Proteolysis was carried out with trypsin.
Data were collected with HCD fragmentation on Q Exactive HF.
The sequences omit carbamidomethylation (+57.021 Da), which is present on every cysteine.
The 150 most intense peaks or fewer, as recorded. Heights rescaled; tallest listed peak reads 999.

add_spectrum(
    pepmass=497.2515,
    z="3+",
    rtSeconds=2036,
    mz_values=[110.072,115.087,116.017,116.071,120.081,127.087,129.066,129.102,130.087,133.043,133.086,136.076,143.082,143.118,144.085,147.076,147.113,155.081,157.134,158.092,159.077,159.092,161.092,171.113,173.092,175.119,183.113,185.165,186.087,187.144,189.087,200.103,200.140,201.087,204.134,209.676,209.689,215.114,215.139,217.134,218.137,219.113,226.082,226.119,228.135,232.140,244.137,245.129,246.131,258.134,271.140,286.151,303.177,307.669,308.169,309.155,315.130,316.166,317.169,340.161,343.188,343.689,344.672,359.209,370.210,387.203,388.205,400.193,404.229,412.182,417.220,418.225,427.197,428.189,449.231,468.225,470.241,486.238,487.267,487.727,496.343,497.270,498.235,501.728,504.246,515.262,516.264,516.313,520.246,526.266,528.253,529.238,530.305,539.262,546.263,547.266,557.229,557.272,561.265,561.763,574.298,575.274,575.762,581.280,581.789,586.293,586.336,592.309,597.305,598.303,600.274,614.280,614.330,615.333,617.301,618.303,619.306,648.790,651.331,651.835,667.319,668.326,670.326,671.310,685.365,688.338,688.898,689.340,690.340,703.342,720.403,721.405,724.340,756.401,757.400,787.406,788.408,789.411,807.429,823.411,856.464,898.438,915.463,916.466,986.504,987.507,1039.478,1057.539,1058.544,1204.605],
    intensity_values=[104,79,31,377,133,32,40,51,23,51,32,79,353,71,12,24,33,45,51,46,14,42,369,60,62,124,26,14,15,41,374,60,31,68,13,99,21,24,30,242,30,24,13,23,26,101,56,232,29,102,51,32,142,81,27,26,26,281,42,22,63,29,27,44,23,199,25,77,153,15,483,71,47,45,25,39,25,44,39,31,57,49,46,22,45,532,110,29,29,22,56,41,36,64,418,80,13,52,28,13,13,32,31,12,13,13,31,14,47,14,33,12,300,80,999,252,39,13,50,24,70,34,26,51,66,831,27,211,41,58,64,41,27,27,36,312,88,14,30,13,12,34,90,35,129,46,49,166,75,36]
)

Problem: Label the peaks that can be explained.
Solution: 175.119 is y(1) +R | 232.140 is y(2) +G | 303.177 is y(3) +A | 417.220 is y(4) +N | 546.263 is y(5) +E | 617.301 is y(6) +A | 309.155 is y(6) 2+ | 688.338 is y(7) +A | 344.672 is y(7) 2+ | 787.406 is y(8) +V | 915.463 is y(9) +Q | 986.504 is y(10) +A | 1057.539 is y(11) +A | 1204.605 is y(12) +F | 651.331 is y(13) 2+ +P | 189.087 is b(2) +ST | 504.246 is b(5) +PFA | 703.342 is b(7) +AQ | 158.092 is y(1)-NH3 | 215.114 is y(2)-NH3 | 286.151 is y(3)-NH3 | 400.193 is y(4)-NH3 | 528.253 is y(5)-H2O | 529.238 is y(5)-NH3 | 600.274 is y(6)-NH3 | 670.326 is y(7)-H2O | 671.310 is y(7)-NH3 | 898.438 is y(9)-NH3 | 449.231 is y(9)-H2O 2+ | 486.238 is b(5)-H2O | 557.272 is b(6)-H2O | 161.092 is a(2) | 115.087 is internal AA-CO | 129.066 is internal AG | 143.082 is internal AA | 143.118 is internal VA-CO | 171.113 is internal VA | 173.092 is internal AE-CO | 186.087 is internal NA | 200.103 is internal AQ | 200.140 is internal QV-CO | 201.087 is internal AE | 217.134 is internal PF-CO | 219.113 is internal FA | 228.135 is internal QV | 245.129 is internal PF | 271.140 is internal AAQ | 315.130 is internal AEN | 316.166 is internal PFA | 370.210 is internal AAQV | 387.203 is internal PFAA | 515.262 is internal PFAAQ | 614.330 is internal PFAAQV | 120.081 is F immonium | 144.085 is internal AA isotope | 218.137 is internal PF-CO isotope | 246.131 is internal PF isotope | 317.169 is internal PFA isotope | 388.205 is internal PFAA isotope | 418.225 is y(4) isotope | 516.264 is internal PFAAQ isotope | 547.266 is y(5) isotope | 615.333 is internal PFAAQV isotope | 618.303 is y(6) isotope | 619.306 is y(6) 2nd isotope | 651.835 is y(13) 2+ isotope | 689.340 is y(7) isotope | 690.340 is y(7) 2nd isotope | 788.408 is y(8) isotope | 789.411 is y(8) 2nd isotope | 916.466 is y(9) isotope | 987.507 is y(10) isotope | 1058.544 is y(11) isotope

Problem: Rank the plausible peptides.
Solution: STPFAAQVAAENAGR [high, 99%]